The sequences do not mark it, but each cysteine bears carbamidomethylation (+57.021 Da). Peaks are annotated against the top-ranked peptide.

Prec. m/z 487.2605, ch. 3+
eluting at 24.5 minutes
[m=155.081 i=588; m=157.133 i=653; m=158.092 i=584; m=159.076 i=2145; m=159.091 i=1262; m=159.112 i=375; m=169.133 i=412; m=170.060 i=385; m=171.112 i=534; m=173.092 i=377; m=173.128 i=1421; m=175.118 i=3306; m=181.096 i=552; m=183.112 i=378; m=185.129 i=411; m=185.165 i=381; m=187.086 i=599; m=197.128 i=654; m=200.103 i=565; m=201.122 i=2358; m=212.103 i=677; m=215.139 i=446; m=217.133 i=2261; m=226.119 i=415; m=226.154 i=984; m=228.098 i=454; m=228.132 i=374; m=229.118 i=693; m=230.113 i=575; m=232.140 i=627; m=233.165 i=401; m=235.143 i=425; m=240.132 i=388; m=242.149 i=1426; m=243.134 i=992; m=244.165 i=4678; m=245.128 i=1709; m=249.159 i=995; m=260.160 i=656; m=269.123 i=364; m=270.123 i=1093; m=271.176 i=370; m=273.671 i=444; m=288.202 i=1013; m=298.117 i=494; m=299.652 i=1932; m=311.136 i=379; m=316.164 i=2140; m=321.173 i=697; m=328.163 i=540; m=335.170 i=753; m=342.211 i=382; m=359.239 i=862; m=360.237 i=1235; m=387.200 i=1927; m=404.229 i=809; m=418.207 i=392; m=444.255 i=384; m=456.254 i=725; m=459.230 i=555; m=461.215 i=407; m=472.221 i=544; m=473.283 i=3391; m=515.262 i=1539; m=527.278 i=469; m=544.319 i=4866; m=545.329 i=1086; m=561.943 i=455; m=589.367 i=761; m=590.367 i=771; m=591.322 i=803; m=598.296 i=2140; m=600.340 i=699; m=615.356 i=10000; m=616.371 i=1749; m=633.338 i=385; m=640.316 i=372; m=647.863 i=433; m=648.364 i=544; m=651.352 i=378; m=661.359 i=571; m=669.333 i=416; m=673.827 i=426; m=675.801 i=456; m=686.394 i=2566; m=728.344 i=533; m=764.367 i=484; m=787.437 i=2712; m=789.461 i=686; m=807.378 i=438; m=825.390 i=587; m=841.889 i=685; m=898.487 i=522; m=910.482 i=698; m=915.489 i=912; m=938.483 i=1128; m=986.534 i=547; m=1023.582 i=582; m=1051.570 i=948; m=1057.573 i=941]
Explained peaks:
- 158.092: y1-NH3
- 159.076: b2
- 175.118: y1
- 228.132: a3
- 271.176: y2-NH3
- 288.202: y2
- 316.164: internal PFA
- 328.163: internal AAAN
- 342.211: y3-NH3
- 359.239: y3
- 387.200: internal PFAA
- 418.207: internal FAAQ
- 456.254: y4-NH3
- 473.283: y4
- 515.262: internal PFAAQ
- 544.319: y5
- 615.356: y6
- 651.352: y13 2+
- 686.394: y7
- 787.437: y8
- 986.534: y10
- 1057.573: y11
What it could be:
  GTPFAAQTAAANAIR [99%]
Modified residues: none
Theoretical neutral mass: 1458.7579 Da
Bonds covered: 11 of 14
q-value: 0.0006
From protein: Small ribosomal subunit protein uS11c (rps11, Q3C1M2)
Measured neutral mass: 1458.760 Da

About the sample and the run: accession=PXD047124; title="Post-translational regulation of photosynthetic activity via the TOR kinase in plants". In terms of species, the sample is from Nicotiana benthamiana. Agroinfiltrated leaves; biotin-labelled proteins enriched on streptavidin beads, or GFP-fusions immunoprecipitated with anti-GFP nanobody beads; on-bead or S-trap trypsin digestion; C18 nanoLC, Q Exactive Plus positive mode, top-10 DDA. The sample: material: leaf; treatment: vehicle (DMSO). For digestion, trypsin was used. Which fragmentation method? HCD.